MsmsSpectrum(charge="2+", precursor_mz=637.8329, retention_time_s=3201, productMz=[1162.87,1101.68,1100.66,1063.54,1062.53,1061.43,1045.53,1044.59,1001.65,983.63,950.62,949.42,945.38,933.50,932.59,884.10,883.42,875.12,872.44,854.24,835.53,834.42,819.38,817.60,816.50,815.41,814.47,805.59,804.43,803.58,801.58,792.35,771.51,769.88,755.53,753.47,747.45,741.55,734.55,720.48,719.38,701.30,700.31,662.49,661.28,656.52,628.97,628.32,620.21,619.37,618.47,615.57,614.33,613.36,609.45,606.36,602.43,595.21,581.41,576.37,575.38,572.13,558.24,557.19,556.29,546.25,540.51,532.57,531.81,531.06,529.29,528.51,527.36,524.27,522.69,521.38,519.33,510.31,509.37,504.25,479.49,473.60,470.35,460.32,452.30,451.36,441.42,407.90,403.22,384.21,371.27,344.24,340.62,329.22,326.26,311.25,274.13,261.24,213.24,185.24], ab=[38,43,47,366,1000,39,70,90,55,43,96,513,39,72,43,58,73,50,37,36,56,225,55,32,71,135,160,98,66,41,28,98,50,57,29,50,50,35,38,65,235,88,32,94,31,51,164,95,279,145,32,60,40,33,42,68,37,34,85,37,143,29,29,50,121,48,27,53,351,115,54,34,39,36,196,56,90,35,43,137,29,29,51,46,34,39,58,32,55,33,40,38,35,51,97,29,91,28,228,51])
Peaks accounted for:
1062.53	y10
949.42	y9
1063.54	y10 isotope
531.81	y10^2
719.38	y7
213.24	b2
834.42	y8
628.97	prec-H2O^2
575.38	y5
504.25	y4
556.29	b5
326.26	b3
950.62	y9 isotope
662.49	y6
274.13	y2
1044.59	y10-H2O
701.30	y7-H2O
581.41	y11^2
720.48	y7 isotope
441.42	b4
835.53	y8 isotope
403.22	y3
185.24	a2
753.47	b8-H2O
557.19	b5 isotope
771.51	b8
1100.66	b11
872.44	b9
576.37	y5 isotope
613.36	b6
700.31	b7
Putative IDs: {"IVLDDGSATEVR": 0.99}
Elemental formula: C53H91N15O21; Calculated mass: 1273.6514 Da; Error: -0.1 ppm; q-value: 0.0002; Source protein: Lipoprotein (MXAN_3103, Q1D7R7); Residues: 358-369; Order not fixed by the main ion series: none

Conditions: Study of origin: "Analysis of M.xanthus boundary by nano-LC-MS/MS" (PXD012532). Derived from Myxococcus xanthus DK 1622. Digestion protease: trypsin. Acquired on LTQ Orbitrap Velos with CID. Low-resolution MS/MS; allow 0.5 m/z on fragment masses.